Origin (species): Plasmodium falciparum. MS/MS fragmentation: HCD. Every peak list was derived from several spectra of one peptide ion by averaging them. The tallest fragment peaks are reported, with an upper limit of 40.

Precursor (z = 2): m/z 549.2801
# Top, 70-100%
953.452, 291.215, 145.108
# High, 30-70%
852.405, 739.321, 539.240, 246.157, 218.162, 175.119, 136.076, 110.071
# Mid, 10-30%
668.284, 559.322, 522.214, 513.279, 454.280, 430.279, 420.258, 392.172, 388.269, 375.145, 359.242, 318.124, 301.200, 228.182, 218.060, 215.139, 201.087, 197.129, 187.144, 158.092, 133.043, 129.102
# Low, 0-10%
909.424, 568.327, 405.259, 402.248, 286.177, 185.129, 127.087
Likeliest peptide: [iTRAQ4plex]-TLAEFGC[Carbamidomethyl]R - almost certain
PTMs: an iTRAQ 4-plex tag on the N-terminus and carbamidomethylation on C7
Share of listed intensity explained: 55%
Bonds covered: 6 of 7
Order not fixed by the main ion series: G6-C7
Matched peaks:
- 133.043: immonium C(cam)
- 145.108: whole tag
- 158.092: y1-NH3
- 175.119: y1
- 185.129: LA internal
- 201.087: AE internal
- 218.060: GC[Carbamidomethyl] internal
- 218.162: a1
- 246.157: b1
- 318.124: y2-NH3
- 359.242: b2
- 375.145: y3-NH3
- 392.172: y3
- 430.279: b3
- 522.214: y4-NH3
- 539.240: y4
- 559.322: b4
- 668.284: y5
- 739.321: y6
- 852.405: y7